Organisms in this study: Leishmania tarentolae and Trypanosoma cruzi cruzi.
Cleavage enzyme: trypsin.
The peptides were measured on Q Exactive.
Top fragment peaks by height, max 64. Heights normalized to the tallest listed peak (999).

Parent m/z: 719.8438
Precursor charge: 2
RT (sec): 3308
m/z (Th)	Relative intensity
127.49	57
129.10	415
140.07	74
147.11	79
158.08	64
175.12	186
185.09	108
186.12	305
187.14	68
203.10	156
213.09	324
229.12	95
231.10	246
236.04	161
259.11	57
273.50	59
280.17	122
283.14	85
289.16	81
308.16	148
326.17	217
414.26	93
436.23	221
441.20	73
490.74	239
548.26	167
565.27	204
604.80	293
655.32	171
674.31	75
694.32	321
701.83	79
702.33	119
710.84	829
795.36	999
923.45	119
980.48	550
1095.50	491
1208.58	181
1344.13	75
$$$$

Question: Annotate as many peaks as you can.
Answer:
y1 175.12
y2 289.16
y3 436.23
y4 565.27
y5 694.32
y6 795.36
y7 923.45
y8 980.48
y8++ 490.74
y9 1095.50
y9++ 548.26
y10 1208.58
y10++ 604.80
y11++ 655.32
b2 231.10
b2-H2O 213.09
b3-H2O 326.17
b4-H2O 441.20
a2 203.10
precursor-H2O++ 710.84
int GK 186.12
int LD 229.12

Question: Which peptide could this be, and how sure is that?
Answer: ETLDGKTEEFNR
Reliability: very high, 99%
Alternatives: none found

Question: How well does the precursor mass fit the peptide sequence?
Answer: The m/z should be 719.8441 in theory, so the error is -0.4 ppm.